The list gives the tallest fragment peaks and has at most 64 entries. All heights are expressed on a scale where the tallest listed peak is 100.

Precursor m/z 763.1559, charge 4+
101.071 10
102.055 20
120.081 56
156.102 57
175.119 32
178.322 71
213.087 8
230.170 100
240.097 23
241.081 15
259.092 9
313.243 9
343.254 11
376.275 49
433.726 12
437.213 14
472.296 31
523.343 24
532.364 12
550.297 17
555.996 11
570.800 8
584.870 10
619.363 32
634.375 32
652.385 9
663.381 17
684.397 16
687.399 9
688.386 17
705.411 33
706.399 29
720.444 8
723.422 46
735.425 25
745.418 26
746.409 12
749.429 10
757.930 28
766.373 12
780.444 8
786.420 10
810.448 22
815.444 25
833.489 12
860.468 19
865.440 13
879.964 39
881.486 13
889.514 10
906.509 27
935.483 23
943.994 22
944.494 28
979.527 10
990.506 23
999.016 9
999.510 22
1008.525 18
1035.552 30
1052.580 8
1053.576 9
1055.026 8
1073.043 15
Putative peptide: [TMT6plex]-IEFSK[Lactyl]EQQEDFK[TMT6plex]EAFLLFDR
Match probability: 0.75
Other contenders: something unlisted 0.25
Assigned peaks: 175.119 [y1], 437.213 [y3], 550.297 [y4], 663.381 [y5], 810.448 [y6], 881.486 [y7], 684.397 [y9^2+], 757.930 [y10^2+], 815.444 [y11^2+], 879.964 [y12^2+], 943.994 [y13^2+], 343.254 [b1], 472.296 [b2], 619.363 [b3], 706.399 [b4], 906.509 [b5], 1035.552 [b6], 935.483 [y13-NH3^2+], 999.016 [y14-H2O^2+], 999.510 [y14-NH3^2+], 688.386 [b4-H2O], 634.375 [internal FK[TMT6plex]E], 705.411 [internal FK[TMT6plex]EA], 101.071 [imm(Q)], 102.055 [imm(E)], 120.081 [imm(F)], 230.170 [whole tag], 944.494 [y13^2+ iso1]

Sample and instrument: Derived from Mus musculus. The sample: strain: C57BL/6J; material: quadriceps muscle; extract: TiO2 phosphopeptide enrichment (acetyl-lysine flow-through); sex: female; mixed groups: young, aged, aged + Corylin, pooled reference. Proteolysis: trypsin. The instrument was Orbitrap Fusion Lumos.